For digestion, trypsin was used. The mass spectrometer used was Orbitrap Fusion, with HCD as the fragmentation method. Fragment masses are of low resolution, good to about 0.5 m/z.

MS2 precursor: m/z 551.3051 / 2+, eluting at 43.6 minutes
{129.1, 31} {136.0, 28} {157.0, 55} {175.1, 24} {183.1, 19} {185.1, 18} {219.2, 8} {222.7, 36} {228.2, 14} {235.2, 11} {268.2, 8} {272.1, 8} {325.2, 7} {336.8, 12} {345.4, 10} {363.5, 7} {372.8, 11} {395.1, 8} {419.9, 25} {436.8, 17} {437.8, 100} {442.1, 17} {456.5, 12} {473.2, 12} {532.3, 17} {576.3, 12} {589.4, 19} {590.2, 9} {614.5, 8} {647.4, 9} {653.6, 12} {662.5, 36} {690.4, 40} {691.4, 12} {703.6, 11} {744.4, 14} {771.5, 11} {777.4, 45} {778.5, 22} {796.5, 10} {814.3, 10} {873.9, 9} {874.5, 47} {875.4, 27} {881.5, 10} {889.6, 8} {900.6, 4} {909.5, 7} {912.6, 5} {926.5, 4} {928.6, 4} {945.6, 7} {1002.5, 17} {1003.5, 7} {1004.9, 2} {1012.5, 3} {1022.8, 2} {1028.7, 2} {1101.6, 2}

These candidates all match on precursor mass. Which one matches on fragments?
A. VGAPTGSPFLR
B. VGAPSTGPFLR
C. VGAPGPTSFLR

B fits best. Per candidate, the matched b and y ions number 12 for A, 15 for B and 11 for C.

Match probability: 99%
Ions assigned: 129.1 -> a2, 157.0 -> b2, 175.1 -> y1, 228.2 -> b3, 325.2 -> b4, 336.8 -> y6-H2O^2, 437.8 -> y8^2, 473.2 -> y9^2, 532.3 -> y4, 589.4 -> y5, 590.2 -> y5 M+1, 690.4 -> y6, 691.4 -> y6 M+1, 777.4 -> y7, 778.5 -> y7 M+1, 814.3 -> b9, 874.5 -> y8, 875.4 -> y8 M+1, 909.5 -> b10-H2O, 928.6 -> y9-NH3, 945.6 -> y9, 1002.5 -> y10, 1003.5 -> y10 M+1